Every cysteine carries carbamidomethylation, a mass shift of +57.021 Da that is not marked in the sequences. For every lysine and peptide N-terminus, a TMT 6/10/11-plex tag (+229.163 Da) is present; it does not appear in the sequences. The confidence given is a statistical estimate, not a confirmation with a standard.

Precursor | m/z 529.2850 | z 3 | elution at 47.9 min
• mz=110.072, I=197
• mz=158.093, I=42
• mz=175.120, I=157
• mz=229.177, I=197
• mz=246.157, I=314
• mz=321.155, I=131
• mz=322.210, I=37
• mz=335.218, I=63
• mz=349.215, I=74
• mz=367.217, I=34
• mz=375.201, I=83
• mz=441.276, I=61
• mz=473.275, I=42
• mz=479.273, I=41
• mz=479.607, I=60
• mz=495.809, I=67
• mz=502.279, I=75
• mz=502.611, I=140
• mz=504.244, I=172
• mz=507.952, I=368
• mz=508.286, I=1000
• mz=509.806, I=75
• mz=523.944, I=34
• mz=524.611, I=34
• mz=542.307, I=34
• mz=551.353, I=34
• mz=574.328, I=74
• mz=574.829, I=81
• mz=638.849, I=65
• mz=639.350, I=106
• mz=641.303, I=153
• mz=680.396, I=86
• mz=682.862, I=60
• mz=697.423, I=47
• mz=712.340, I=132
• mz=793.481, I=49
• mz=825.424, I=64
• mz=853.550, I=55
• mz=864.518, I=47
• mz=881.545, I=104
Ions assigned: imm(H) 110.072, y1-NH3 158.093, y1 175.120, y2 246.157, y5++ 321.155, y3 375.201, b6++ 473.275, y4 504.244, p-CH4SO+++ 507.952, y5 641.303, b4-CH4SO 697.423, y6 712.340, y7 825.424, b6-CH4SO 881.545
Top hit: RVM(+15.99)ELAHEEAR
Certainty: 0.99
Modifications: oxidation on M3 | Formula: C63[13C]4H113N20[15N]O21S | Calculated mass: 1584.8245 Da | Error: +5.5 ppm | Share of listed intensity explained: 43% | Backbone bonds with an ion: 7 of 10 | From protein: ATPase AAA-2 domain protein (Dhaf_0389, B8G1T3) | Organism: Desulfitobacterium hafniense | Precursor neutral mass: 1584.833 Da | Order taken from the database: R1-E4

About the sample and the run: organism=Desulfitobacterium hafniense DCB-2. Sample details: strain: DCB-2; material: cells; extract: OFF-Gel peptide fraction; fraction: 05. Proteins were cut into peptides with trypsin. Spectra from Orbitrap Fusion Lumos, fragmentation method HCD.